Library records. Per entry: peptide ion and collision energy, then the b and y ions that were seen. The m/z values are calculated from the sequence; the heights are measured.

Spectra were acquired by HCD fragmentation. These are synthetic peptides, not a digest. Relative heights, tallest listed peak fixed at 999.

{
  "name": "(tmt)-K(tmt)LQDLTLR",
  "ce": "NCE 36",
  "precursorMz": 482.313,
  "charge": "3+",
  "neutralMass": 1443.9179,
  "ions": {"175.119": [519, "y1"], "288.203": [40, "y2"], "294.218": [140, "b1^2"], "350.760": [80, "b2^2"], "389.251": [40, "y3"], "414.789": [110, "b3^2"], "472.302": [999, "b4^2"], "502.335": [410, "y4"], "528.845": [300, "b5^2"], "579.368": [390, "b6^2"], "587.428": [20, "b1"], "617.362": [80, "y5"], "635.910": [130, "b7^2"], "745.420": [70, "y6"], "858.504": [100, "y7"], "943.598": [10, "b4"], "1157.729": [10, "b6"]}
}

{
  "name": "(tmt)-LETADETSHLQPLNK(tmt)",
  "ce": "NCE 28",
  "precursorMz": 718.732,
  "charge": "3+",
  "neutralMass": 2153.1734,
  "ions": {"343.254": [20, "b1"], "350.731": [50, "y4^2"], "376.276": [70, "y1"], "414.761": [20, "y5^2"], "472.297": [30, "b2"], "490.319": [90, "y2"], "539.832": [50, "y7^2"], "583.348": [10, "y8^2"], "603.403": [60, "y3"], "607.299": [400, "b9^2"], "633.872": [20, "y9^2"], "644.382": [20, "b4"], "663.841": [290, "b10^2"], "698.393": [50, "y10^2"], "700.456": [999, "y4"], "727.870": [559, "b11^2"], "759.409": [80, "b5"], "776.396": [10, "b12^2"], "828.514": [170, "y5"], "832.938": [10, "b13^2"], "888.451": [40, "b6"], "941.598": [70, "y6"], "989.499": [30, "b7"], "1076.531": [100, "b8"], "1213.590": [10, "b9"]}
}

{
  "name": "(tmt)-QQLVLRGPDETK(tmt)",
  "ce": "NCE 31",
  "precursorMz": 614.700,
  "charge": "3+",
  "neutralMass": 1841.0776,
  "ions": {"358.229": [120, "b1"], "376.276": [140, "y1"], "409.727": [60, "y5^2"], "438.237": [40, "y6^2"], "477.323": [220, "y2"], "484.316": [310, "b6^2"], "486.287": [110, "b2"], "512.827": [70, "b7^2"], "516.288": [40, "y7^2"], "572.830": [40, "y8^2"], "599.371": [150, "b3"], "606.366": [609, "y3"], "618.867": [999, "b9^2"], "622.364": [30, "y9^2"], "678.906": [90, "y10^2"], "683.388": [110, "b10^2"], "698.440": [230, "b4"], "721.393": [30, "y4"], "742.935": [250, "y11^2"], "811.524": [90, "b5"], "818.446": [90, "y5"], "875.467": [290, "y6"]}
}

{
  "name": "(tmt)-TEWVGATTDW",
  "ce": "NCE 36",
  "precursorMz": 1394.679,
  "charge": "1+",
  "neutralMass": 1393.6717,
  "ions": {"331.218": [220, "b1"], "460.260": [999, "b2"], "646.340": [729, "b3"], "745.408": [320, "b4"], "802.430": [410, "b5"], "873.467": [180, "b6"], "974.514": [60, "b7"], "1190.589": [60, "b9"]}
}

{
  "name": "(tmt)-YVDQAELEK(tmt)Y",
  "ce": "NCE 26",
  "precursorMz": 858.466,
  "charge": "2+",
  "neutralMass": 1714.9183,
  "ions": {"393.234": [300, "b1"], "492.302": [280, "b2"], "539.339": [320, "y2"], "607.329": [999, "b3"], "668.382": [170, "y3"], "735.387": [180, "b4"], "767.930": [779, "b9^2"], "781.466": [260, "y4"], "806.425": [210, "b5"], "910.508": [210, "y5"], "935.467": [310, "b6"], "981.545": [230, "y6"], "1048.551": [180, "b7"], "1109.604": [849, "y7"], "1177.594": [310, "b8"], "1224.631": [390, "y8"], "1323.699": [320, "y9"]}
}

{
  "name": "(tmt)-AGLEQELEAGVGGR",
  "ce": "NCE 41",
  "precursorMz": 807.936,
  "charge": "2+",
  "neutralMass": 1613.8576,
  "ions": {"175.119": [559, "y1"], "232.140": [120, "y2"], "289.162": [240, "y3"], "301.207": [579, "b1"], "358.229": [799, "b2"], "388.230": [140, "y4"], "444.233": [10, "y9^2"], "445.252": [300, "y5"], "471.313": [659, "b3"], "516.289": [999, "y6"], "600.355": [859, "b4"], "645.331": [180, "y7"], "728.414": [559, "b5"], "758.416": [460, "y8"], "857.457": [979, "b6"], "887.458": [140, "y9"], "970.541": [230, "b7"], "1015.517": [220, "y10"], "1099.583": [210, "b8"], "1144.559": [140, "y11"], "1170.620": [80, "b9"], "1227.642": [90, "b10"], "1257.643": [60, "y12"], "1314.665": [170, "y13"]}
}

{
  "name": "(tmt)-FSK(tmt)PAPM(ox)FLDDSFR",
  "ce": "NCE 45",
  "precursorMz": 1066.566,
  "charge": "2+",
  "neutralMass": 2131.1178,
  "ions": {"175.119": [609, "y1"], "322.187": [160, "y2"], "377.239": [330, "b1"], "409.219": [999, "y3"], "464.271": [230, "b2"], "524.246": [689, "y4"], "639.273": [60, "y5"], "752.357": [40, "y6"], "821.529": [260, "b3"], "899.426": [80, "y7"], "918.581": [50, "b4"], "989.618": [70, "b5"]}
}

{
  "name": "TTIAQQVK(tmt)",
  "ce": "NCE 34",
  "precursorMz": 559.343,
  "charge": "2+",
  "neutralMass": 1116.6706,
  "ions": {"203.103": [400, "b2"], "316.187": [100, "b3"], "376.276": [999, "y1"], "387.224": [60, "b4"], "475.344": [639, "y2"], "603.403": [699, "y3"], "731.461": [440, "y4"], "802.498": [589, "y5"], "915.582": [60, "y6"]}
}